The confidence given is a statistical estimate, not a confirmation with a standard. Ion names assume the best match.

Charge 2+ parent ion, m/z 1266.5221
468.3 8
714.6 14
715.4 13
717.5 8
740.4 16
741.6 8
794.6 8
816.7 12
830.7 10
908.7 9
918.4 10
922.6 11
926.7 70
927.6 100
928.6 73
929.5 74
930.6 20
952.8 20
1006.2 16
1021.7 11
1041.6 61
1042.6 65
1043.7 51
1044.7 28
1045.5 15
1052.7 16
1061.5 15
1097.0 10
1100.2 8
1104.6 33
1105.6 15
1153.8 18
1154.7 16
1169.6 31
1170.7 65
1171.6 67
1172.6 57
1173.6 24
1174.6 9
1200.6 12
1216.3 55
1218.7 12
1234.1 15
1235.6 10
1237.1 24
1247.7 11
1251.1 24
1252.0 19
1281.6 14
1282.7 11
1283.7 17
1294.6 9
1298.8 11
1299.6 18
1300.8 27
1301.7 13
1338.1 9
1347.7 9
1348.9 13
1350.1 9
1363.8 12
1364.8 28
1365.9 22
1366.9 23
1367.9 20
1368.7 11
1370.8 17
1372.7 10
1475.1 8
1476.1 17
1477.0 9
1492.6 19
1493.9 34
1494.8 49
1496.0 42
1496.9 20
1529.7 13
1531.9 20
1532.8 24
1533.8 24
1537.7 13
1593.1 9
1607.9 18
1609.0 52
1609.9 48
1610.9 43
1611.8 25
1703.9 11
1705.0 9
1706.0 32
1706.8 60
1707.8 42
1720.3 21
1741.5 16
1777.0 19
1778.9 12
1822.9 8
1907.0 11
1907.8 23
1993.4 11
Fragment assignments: 714.6: y5 | 926.7: y7 | 952.8: y16++ | 1041.6: y8 | 1169.6: y10 | 1281.6: y11-NH3 | 1282.7: y11-NH3 13C | 1298.8: y11 | 1363.8: b12 | 1529.7: y13 | 1703.9: b16 or y14
ID: EVVSLTEAC(pam)C(cam)AEGADPDC(cam)YDTR, 35%
Measured neutral mass: 2531.030 Da

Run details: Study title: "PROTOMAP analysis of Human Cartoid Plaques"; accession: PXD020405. Derived from Homo sapiens. Recorded for this sample: material: carotid atherosclerotic plaque tissue; clinical group: carotid atherosclerosis; method: SDS-PAGE in-gel tryptic digest, label-free LC-MS/MS; fraction: gel band 10. The sample was digested using trypsin. Fragmentation technique: CID. Low-resolution MS/MS; allow 0.5 m/z on fragment masses.